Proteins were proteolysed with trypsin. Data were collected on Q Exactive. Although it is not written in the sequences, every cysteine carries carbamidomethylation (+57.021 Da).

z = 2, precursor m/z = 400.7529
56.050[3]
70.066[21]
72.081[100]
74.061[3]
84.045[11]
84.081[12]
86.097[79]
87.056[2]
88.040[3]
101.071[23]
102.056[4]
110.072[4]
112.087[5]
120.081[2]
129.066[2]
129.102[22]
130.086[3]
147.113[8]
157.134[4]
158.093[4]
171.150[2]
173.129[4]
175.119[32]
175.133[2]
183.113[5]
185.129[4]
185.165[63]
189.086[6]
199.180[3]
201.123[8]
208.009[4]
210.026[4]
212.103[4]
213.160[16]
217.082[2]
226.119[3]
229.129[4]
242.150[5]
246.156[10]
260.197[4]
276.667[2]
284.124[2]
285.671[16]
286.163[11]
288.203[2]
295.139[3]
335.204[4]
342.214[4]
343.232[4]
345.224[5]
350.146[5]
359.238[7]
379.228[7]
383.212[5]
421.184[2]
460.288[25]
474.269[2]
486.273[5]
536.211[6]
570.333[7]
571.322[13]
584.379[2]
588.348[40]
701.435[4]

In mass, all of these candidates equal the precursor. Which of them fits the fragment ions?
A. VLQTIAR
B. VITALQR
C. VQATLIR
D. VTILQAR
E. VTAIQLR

VLQTIAR, labeled A.

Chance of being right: 99%
Assignments:
mz,ion
72.08,immonium V
74.06,immonium T
84.05,immonium Q-NH3
86.10,immonium L/I
101.07,immonium Q
112.09,immonium R-NH3
157.13,int. IA-CO
158.09,y1-NH3
175.12,y1
185.13,int. IA
185.17,a2
213.16,b2
229.13,y2-NH3
242.15,int. LQ
246.16,y2
285.67,y5-H2O++
286.16,y5-NH3++
342.21,y3-NH3
359.24,y3
460.29,y4
570.33,y5-H2O
571.32,y5-NH3
588.35,y5
701.44,y6